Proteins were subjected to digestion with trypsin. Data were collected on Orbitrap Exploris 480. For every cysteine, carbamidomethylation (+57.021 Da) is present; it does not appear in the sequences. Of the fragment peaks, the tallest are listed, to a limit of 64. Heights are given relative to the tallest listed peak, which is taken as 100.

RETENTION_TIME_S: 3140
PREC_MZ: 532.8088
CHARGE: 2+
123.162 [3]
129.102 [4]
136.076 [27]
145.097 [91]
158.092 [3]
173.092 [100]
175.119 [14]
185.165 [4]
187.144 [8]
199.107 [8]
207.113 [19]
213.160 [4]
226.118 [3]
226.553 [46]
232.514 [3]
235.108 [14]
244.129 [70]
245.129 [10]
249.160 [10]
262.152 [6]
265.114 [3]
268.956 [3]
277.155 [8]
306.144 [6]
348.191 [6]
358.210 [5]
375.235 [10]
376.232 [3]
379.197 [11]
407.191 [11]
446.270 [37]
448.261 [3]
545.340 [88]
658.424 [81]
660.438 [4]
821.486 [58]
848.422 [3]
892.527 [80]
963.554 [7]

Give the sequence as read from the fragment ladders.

The neutral mass of the precursor (m/z 532.8088, 2+) is 1063.603 Da.

y ions, from the C-terminus, starting at water plus a proton (19.018):
y1 175.119: +156.101 = R
y2 262.152: +87.033 = S
y3 375.235: +113.083 = L/I
y4 446.270: +71.035 = A
y5 545.340: +99.070 = V
y6 658.424: +113.084 = L/I
y7 821.486: +163.062 = Y
y8 892.527: +71.041 = A
y9 963.554: +71.027 = A
From the last y ion to the intact peptide (MH+): 101.06 = T

Start at 1.007 (a proton) and follow the b series from the N-terminus:
b2 173.092: +172.085 = a gap (could be A + T, in either order)
b3 244.129: +71.037 = A
b4 407.191: +163.062 = Y

TAAYIVAISR, calculated mass 1063.603 Da, is the peptide that was matched. The mass differences alone cannot distinguish L from I.

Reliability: 99%
Labelled peaks:
  136.076 immonium Y
  145.097 a2
  158.092 y1-NH3
  173.092 b2
  175.119 y1
  185.165 internal IV-CO
  207.113 internal AY-CO
  213.160 internal IV
  226.118 b3-H2O
  235.108 internal AY
  244.129 b3
  249.160 internal YI-CO
  262.152 y2
  277.155 internal YI
  306.144 internal AAY
  348.191 internal AYI
  358.210 y3-NH3
  375.235 y3
  379.197 a4
  407.191 b4
  446.270 y4
  545.340 y5
  658.424 y6
  821.486 y7
  892.527 y8
  963.554 y9